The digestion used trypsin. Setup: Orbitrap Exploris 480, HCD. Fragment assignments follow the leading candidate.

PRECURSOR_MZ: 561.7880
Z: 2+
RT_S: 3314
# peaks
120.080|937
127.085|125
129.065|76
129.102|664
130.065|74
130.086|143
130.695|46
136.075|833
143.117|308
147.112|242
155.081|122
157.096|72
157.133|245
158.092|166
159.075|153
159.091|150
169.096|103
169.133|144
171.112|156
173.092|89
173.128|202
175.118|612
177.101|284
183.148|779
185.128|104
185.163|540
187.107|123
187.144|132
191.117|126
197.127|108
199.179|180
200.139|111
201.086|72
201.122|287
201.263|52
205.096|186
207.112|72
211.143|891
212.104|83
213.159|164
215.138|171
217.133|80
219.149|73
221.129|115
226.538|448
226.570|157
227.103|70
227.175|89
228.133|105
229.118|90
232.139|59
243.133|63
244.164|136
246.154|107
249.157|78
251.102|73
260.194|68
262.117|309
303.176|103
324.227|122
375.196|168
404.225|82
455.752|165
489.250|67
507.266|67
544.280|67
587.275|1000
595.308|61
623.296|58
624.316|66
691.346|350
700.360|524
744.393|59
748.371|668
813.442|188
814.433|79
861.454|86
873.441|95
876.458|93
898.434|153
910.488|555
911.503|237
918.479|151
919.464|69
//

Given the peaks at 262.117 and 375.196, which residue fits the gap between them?
The gap amounts to 113.079; the matching residue is leucine or isoleucine (L/I) at residue mass 113.084.

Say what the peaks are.
- 175.118: y1
- 232.139: y2
- 507.266: y4
- 691.346: y6
- 748.371: y7
- 861.454: y8
- 918.479: y9
- 205.096: b2
- 262.117: b3
- 375.196: b4
- 158.092: y1-NH3
- 177.101: a2
- 228.133: int(GLG)
- 120.080: imm F

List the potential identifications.
- GFGLGPSFQGR (very strong)

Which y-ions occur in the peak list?
y1, y2, y4, y6, y7, y8 and y9.

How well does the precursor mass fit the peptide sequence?
Calc. m/z 561.7882, error -0.3 ppm.

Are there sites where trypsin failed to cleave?
No site was missed.